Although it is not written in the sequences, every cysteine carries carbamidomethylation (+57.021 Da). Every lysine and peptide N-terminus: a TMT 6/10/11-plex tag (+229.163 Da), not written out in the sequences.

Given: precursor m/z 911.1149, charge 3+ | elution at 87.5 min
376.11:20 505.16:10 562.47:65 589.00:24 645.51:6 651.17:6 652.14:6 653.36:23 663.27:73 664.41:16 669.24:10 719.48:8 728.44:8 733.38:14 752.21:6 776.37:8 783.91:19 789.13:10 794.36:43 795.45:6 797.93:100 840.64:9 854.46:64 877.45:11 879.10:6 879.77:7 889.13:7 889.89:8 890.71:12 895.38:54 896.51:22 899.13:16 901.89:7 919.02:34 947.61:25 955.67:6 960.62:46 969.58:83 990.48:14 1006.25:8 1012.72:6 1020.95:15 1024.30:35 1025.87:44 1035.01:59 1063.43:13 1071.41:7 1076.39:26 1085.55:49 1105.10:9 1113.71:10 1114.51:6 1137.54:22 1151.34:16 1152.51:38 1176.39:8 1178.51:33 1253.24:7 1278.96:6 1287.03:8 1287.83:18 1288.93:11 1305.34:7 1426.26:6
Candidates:
1. RNEFTLGEECELETMTGEK (confidence 99%)
Modified residues: only the fixed ones; Molecular formula: C109[13C]8H189N27[15N]2O41S2; Calculated monoisotopic mass: 2730.3246 Da; Precursor mass error: -0.6 ppm; Backbone bonds with an ion: 14 of 18; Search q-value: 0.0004; Protein's organism: Mus musculus
Peak annotations: 376.11 (y(1)) | 505.16 (y(2)) | 663.27 (y(4)) | 794.36 (y(5)) | 895.38 (y(6)) | 1024.30 (y(7)) | 1137.54 (y(8)) | 776.37 (b(4)) | 877.45 (b(5)) | 990.48 (b(6)) | 1176.39 (b(8)) | 589.00 (b(8)²⁺) | 653.36 (b(9)²⁺) | 733.38 (b(10)²⁺) | 797.93 (b(11)²⁺) | 854.46 (b(12)²⁺) | 919.02 (b(13)²⁺) | 969.58 (b(14)²⁺) | 1035.01 (b(15)²⁺) | 1085.55 (b(16)²⁺) | 1178.51 (b(18)²⁺) | 1025.87 (b(15)-H2O²⁺) | 1076.39 (b(16)-H2O²⁺) | 1105.10 (b(17)-H2O²⁺) | 664.41 (y(4)+i) | 795.45 (y(5)+i) | 896.51 (y(6)+i)

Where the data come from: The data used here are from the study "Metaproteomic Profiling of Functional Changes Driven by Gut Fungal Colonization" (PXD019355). Taxonomy: Mus musculus. Proteolysis: trypsin. Instrument: Orbitrap Fusion Lumos (fragmentation by CID). MS2 resolution: low (0.5 m/z tolerance).